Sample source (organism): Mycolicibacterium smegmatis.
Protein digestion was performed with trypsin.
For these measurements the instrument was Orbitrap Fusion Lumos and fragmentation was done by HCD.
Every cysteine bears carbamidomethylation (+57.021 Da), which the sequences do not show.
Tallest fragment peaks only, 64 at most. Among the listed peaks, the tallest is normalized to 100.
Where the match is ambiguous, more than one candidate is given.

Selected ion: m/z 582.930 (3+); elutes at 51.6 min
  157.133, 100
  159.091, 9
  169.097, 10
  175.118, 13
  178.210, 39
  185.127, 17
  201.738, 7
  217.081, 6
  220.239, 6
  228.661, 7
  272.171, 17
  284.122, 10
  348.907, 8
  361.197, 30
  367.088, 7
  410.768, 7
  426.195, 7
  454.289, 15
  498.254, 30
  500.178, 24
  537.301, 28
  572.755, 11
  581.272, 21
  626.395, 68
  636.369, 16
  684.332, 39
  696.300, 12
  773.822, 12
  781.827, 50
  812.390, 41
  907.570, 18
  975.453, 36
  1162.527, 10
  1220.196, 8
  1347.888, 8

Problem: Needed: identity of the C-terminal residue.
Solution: Arginine, R.

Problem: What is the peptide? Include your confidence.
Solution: ALGDNDWYQWHWR (confidence 99%)

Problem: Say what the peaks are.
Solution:
mz,ion
157.133,a2
159.091,imm(W)
175.118,y1
185.127,b2
361.197,y2
498.254,y3
572.755,y7-NH3²⁺
581.272,y7²⁺
684.332,y4
781.827,y11²⁺
812.390,y5
975.453,y6

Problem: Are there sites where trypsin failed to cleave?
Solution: Zero.

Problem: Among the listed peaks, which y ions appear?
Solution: y1, y2, y3, y4, y5, y6, y7 and y11.

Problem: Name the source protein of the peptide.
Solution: Rmt3 (rmt3, Q2YHH8), residues 94 to 106; it is shared, with other genes numbering 1.

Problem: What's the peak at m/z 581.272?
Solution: m/z 581.272, ion y7²⁺, the last 7 residues (WYQWHWR), charge 2+.